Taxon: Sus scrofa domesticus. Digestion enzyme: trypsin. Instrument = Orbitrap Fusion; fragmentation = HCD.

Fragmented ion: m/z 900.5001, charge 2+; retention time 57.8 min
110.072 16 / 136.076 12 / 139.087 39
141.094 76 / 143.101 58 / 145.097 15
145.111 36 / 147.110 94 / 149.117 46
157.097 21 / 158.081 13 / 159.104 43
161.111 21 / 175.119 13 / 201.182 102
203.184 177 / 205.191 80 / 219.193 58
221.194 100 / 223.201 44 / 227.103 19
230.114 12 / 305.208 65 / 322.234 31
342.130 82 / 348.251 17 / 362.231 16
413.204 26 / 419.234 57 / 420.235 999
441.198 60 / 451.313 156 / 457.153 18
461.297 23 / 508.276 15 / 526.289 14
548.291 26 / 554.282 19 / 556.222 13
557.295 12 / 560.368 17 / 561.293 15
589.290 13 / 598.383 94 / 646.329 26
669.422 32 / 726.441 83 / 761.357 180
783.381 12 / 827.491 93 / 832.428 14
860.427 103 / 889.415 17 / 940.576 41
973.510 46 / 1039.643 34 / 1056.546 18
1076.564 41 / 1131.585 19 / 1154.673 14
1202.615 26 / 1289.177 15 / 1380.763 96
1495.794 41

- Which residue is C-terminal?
  Lysine (K)

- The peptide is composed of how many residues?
  Peptide length = 11 residues.

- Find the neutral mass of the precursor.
  A neutral mass of 1798.986 Da follows from (m/z − 1.00728) × 2.

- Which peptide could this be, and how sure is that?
  [iTRAQ8plex]-DPEDVITGAFK[iTRAQ8plex]
ID confidence: 0.99

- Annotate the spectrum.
    227.10 internal PE
  230.11 internal TGA
  342.13 internal PED
  420.24 b1+
  441.20 internal PEDV
  451.31 y1+
  554.28 internal PEDVI
  598.38 y2+
  646.33 b3+
  669.42 y3+
  726.44 y4+
  761.36 b4+
  827.49 y5+
  832.43 a5+
  860.43 b5+
  940.58 y6+
  973.51 b6+
  1039.64 y7+
  1056.55 b7-H2O+
  1131.59 b8+
  1154.67 y8+
  1202.62 b9+
  1380.76 y10+

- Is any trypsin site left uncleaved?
  No.

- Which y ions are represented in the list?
  y1, y2, y3, y4, y5, y6, y7, y8 and y10.

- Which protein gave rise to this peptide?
  Myosin light chain 11 (MYL11, A0A5G2RLS9), residues 135 to 145 (other genes whose proteins hold it: 2).

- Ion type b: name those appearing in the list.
  b1, b3, b4, b5, b6, b8 and b9.